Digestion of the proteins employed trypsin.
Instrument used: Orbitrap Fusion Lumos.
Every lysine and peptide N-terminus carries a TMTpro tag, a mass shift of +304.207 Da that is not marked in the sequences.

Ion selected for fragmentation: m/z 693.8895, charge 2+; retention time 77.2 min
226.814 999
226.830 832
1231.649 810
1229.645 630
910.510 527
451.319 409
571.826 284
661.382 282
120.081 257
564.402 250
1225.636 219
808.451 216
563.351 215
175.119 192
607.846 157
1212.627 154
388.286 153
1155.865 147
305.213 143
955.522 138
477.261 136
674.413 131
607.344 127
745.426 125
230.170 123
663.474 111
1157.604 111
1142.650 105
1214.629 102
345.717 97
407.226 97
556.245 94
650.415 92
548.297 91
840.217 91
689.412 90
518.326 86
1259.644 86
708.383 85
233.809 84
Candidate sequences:
1. GDAIFFVTGR 99%
PTMs: only the fixed ones
Elemental formula: C58[13C]7H100N14[15N]2O17
Share of listed intensity explained: 23%
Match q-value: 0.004
Order not shown by the fragments: G1-D2, V7-G9
Ion assignments: 175.12 [y1], 910.51 [y8], 477.26 [b2], 548.30 [b3], 661.38 [b4], 808.45 [b5], 955.52 [b6], 708.38 [y6-18], 120.08 [imm. F], 305.21 [intact tag]